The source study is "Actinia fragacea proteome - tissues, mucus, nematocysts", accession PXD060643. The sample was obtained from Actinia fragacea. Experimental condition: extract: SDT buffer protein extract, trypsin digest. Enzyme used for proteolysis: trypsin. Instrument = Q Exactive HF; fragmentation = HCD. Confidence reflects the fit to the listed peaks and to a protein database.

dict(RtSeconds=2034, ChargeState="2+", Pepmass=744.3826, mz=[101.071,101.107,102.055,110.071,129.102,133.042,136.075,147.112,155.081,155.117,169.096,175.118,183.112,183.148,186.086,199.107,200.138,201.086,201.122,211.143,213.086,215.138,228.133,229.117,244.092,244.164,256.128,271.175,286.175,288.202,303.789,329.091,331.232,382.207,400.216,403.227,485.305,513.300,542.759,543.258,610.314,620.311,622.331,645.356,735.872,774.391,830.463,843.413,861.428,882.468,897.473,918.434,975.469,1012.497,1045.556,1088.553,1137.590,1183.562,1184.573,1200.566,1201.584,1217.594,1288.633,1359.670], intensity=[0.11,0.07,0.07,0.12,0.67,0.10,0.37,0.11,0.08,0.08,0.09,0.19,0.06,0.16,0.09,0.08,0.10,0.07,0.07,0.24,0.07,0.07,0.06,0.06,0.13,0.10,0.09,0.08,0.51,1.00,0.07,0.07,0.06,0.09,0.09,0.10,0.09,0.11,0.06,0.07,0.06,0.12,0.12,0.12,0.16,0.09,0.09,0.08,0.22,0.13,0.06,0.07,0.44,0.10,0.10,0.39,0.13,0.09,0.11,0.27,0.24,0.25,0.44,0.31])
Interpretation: KAAELNSELEDLR [0.90]
Modified residues: none
Intensity explained: 51%
Cleavages seen: 11 of 12
From protein: Myosin heavy chain, striated muscle-like isoform X1 (LOC116299520, A0A6P8IE54)
Measured neutral mass: 1486.751 Da
Order not fixed by the main ion series: L9-E10
Peaks accounted for:
ion	m/z
y1	175.118
y2	288.202
y3	403.227
y5	645.356
y6	774.391
y7	861.428
y8	975.469
y9	1088.553
y10	1217.594
y11	1288.633
y12	1359.670
b2	200.138
b3	271.175
b4	400.216
b5	513.300
b8	843.413
b11	1200.566
b2-17	183.112
b4-18	382.207
b6-17	610.314
a1	101.107
a5	485.305
parent-17^2	735.872
internal-AE	201.086
internal-DL-28	201.122
internal-LN	228.133
internal-DL	229.117
Imm-E	102.055